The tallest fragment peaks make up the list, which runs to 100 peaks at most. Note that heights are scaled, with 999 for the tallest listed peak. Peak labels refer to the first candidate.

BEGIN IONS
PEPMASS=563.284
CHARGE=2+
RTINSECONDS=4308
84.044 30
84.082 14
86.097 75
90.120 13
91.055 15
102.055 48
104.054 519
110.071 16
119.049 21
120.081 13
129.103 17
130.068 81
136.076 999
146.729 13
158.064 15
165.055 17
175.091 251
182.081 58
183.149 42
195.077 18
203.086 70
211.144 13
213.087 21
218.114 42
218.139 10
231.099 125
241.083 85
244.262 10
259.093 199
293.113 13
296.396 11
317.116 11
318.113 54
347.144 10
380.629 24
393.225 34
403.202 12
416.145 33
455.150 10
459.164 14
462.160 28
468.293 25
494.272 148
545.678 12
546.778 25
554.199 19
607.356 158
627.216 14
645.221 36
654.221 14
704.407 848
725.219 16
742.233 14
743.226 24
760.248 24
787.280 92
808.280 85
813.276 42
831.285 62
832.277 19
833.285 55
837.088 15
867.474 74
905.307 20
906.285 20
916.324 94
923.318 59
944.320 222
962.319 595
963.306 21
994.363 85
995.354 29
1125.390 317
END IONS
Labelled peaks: 393.23 y3 | 494.27 y4 | 607.36 y5 | 704.41 y6 | 867.47 y7 | 259.09 b2 | 241.08 b2-18 | 102.06 a1 | 231.10 a2 | 183.15 int. PL-28 | 211.14 int. PL | 293.11 int. EY | 468.29 int. PLTR | 84.04 imm E-18 | 86.10 imm L/I | 120.08 imm F | 136.08 imm Y
Peptide call: EEYPLTRAF
Reliability: confident, 99%
Mods: none; Molecular formula: C52H76N12O16; Intensity explained: 46%; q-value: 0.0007; Protein: Nuclear pore complex protein Nup205 (NUP205, Q92621); Residues the ladder does not order: R7-F9

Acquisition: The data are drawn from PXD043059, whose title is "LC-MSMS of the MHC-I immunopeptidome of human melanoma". Source species: Homo sapiens. Sample preparation did not include digestion with a protease. Recorded on orbitrap.